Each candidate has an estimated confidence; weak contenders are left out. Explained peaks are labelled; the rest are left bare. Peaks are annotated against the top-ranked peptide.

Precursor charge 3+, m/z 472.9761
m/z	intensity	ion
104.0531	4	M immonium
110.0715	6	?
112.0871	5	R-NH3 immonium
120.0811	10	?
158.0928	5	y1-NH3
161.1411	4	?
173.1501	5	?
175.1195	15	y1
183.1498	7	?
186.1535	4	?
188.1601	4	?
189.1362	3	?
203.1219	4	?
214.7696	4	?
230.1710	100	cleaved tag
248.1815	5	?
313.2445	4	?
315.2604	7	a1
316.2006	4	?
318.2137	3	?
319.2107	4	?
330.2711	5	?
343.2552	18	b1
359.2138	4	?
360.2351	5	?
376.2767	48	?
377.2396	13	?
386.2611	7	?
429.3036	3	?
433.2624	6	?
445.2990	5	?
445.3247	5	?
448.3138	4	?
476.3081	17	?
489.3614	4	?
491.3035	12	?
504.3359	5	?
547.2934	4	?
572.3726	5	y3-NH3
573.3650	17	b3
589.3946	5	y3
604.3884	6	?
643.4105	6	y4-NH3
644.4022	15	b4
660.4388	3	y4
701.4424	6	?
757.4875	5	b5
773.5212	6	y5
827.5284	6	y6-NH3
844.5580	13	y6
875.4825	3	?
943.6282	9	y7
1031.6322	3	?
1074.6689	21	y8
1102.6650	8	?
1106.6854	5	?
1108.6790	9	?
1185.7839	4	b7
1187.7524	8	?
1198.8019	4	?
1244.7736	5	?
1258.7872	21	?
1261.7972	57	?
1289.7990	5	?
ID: (+229.16)-LMVALAK(+229.16)GR, probability 99%
Modifications: a TMT 6/10/11-plex tag on the N-terminus and a TMT 6/10/11-plex tag on K7 | Chemical formula: C58[13C]8H119N15[15N]2O14S | Theoretical neutral mass: 1415.9052 Da

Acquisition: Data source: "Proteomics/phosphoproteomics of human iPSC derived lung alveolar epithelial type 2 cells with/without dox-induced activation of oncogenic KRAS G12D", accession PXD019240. Organism of origin: Homo sapiens. The sample: strain: iPSC line with NKX2-1 GFP and SFTPC tdTomato reporters; material: iPSC-derived alveolar epithelial type 2 cells; genotype: doxycycline-inducible KRAS G12D in AAVS1; extract: whole proteome; tmt mix: doxycycline vs vehicle. The digesting enzyme was trypsin. Recorded on Q Exactive HF-X. Note that fragments of known charge are reported as if singly charged.